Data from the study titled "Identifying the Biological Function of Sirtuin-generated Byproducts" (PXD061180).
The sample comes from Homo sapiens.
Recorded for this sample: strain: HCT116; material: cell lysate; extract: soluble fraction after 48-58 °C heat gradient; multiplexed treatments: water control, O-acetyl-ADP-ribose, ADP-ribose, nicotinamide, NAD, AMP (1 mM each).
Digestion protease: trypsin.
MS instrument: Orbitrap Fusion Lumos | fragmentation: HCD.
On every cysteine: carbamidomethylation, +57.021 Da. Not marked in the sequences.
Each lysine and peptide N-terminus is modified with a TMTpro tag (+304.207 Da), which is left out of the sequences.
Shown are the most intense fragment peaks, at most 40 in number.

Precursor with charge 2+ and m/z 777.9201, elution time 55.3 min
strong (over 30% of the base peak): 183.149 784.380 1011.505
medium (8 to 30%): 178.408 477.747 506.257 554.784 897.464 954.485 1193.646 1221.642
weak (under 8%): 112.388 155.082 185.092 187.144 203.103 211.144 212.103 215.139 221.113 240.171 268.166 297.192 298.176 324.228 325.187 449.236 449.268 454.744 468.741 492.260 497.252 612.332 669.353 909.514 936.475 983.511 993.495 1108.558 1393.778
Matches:
1) GSYGDLGGPIITT | 0.99
Modified residues: only the fixed ones | Elemental formula: C63[13C]7H112N14[15N]2O23 | Calculated monoisotopic mass: 1553.8262 Da | Bond coverage: 10 of 12 | Precursor neutral mass: 1553.826 Da | Cleavage: one end was not made by the enzyme | Residues the ladder does not order: G1-S2
Peak identities: 155.082 int GP | 183.149 int PI-CO | 187.144 int IT-CO | 203.103 y(2)-H2O | 211.144 int PI | 212.103 int GGP | 215.139 int IT | 221.113 y(2) | 268.166 int GPI | 324.228 int PII | 325.187 int LGGP | 449.268 b(2) | 612.332 b(3) | 669.353 b(4) | 784.380 b(5) | 897.464 b(6) | 936.475 b(7)-H2O | 954.485 b(7) | 983.511 a(8) | 993.495 b(8)-H2O | 1011.505 b(8) | 1108.558 b(9) | 1193.646 a(10) | 1221.642 b(10)